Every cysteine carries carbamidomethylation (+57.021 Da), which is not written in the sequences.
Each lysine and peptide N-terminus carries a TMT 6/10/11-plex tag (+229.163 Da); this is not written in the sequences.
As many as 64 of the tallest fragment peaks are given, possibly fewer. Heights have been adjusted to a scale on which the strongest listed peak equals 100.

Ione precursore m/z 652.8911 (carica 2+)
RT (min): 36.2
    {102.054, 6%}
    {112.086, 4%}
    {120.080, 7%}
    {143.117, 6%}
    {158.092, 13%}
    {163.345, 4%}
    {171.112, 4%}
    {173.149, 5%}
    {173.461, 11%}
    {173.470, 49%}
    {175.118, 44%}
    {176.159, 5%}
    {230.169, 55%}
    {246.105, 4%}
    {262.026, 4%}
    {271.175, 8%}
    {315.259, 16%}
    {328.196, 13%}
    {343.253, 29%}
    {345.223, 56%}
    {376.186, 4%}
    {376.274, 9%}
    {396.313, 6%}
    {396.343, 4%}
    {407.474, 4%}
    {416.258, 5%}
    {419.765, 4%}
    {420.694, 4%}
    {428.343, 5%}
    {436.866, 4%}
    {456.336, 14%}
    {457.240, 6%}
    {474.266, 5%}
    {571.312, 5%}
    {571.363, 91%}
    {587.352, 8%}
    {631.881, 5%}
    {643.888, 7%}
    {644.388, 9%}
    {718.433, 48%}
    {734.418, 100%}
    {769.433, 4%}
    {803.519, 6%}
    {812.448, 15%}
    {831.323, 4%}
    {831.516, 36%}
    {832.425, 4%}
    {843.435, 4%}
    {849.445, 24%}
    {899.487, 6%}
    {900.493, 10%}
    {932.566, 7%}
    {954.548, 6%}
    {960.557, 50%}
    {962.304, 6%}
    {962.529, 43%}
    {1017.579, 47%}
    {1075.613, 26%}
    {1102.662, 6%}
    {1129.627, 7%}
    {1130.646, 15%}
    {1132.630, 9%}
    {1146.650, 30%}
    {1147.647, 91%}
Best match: LLDFLEGLR
Conf.: 99%
Mods: only the fixed ones
Bond coverage: 8 of 8
Source protein: Mediator of RNA polymerase II transcription subunit 14 (CTHT_0057660, G0SCL5)
Species: Chaetomium thermophilum
Precursor neutral mass: 1303.768 Da
Peak assignments: [(175.118, "y1 +R"), (345.223, "y3 +GL"), (474.266, "y4 +E"), (587.352, "y5 +L"), (734.418, "y6 +F"), (849.445, "y7 +D"), (962.529, "y8 +L"), (343.253, "b1 +L"), (456.336, "b2 +L"), (571.363, "b3 +D"), (718.433, "b4 +F"), (831.516, "b5 +L"), (960.557, "b6 +E"), (1017.579, "b7 +G"), (158.092, "y1-NH3"), (271.175, "y2-NH3"), (328.196, "y3-NH3"), (457.240, "y4-NH3"), (832.425, "y7-NH3"), (315.259, "a1"), (428.343, "a2"), (803.519, "a5"), (932.566, "a6"), (643.888, "precursor-H2O^2"), (143.117, "GL-CO internal"), (171.112, "GL internal"), (376.186, "LDF internal"), (102.054, "imm(E)"), (112.086, "imm(R-NH3)"), (120.080, "imm(F)"), (230.169, "tag ion"), (644.388, "precursor-H2O^2 isotope")]

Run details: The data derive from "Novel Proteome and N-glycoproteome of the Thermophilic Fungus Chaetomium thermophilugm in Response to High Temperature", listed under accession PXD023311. Sample source (organism): Thermochaetoides thermophila. Sample conditions: strain: CGMCC 3.17990; material: mycelium; medium: CCM medium; time: 3 days growth; temperature: 30, 50 and 55 °C mixed in one TMT set; fraction: 1. Proteins were digested with trypsin. Setup: Q Exactive Plus, HCD.